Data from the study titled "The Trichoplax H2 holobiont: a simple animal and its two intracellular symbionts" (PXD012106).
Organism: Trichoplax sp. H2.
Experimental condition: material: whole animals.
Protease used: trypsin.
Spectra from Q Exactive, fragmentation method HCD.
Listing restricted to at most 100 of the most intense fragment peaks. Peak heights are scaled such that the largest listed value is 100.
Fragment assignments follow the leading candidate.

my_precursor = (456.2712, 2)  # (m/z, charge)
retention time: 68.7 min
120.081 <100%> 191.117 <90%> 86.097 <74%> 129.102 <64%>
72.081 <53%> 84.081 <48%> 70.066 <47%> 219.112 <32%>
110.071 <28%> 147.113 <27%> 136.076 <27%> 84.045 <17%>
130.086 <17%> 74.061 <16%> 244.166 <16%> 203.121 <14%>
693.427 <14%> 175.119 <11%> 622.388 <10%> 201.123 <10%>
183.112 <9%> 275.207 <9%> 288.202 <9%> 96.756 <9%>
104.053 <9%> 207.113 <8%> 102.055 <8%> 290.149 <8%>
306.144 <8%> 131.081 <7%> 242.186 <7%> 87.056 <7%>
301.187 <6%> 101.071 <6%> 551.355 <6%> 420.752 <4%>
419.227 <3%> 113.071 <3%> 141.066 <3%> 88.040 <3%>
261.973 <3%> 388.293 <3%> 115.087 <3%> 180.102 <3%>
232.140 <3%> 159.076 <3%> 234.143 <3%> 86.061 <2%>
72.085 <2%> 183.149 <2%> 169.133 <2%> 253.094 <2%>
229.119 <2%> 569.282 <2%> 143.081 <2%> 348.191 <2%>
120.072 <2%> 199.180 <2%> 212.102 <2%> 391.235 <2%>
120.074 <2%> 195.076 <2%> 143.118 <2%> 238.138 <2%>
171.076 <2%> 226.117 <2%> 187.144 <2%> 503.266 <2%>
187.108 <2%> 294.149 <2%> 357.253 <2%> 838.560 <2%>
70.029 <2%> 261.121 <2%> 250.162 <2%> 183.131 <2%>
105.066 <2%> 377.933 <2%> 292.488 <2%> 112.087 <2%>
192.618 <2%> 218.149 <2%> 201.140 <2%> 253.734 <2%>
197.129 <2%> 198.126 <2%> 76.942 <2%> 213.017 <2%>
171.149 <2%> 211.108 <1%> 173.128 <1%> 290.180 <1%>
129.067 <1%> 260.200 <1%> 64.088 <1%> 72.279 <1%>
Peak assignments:
imm(F): 120.081
a2: 191.117
imm(L/I): 86.097
y1-H2O: 129.102
imm(K-NH3): 84.081
b2: 219.112
y1: 147.113
imm(Y): 136.076
y1-NH3: 130.086
y6: 693.427
y5: 622.388
y2: 275.207
b3: 290.149
int. AAY: 306.144
int. LK: 242.186
y4: 551.355
y7^2: 420.752
int. AAYL: 419.227
y3: 388.293
int. AA-CO: 115.087
int. AA: 143.081
int. AYL: 348.191
Possible sequences: {"AFAAYLKK": 0.99}
Modifications: none; Molecular formula: C45H70N10O10; Calculated mass: 910.5276 Da; Matched intensity: 58%; Bonds covered: 7 of 7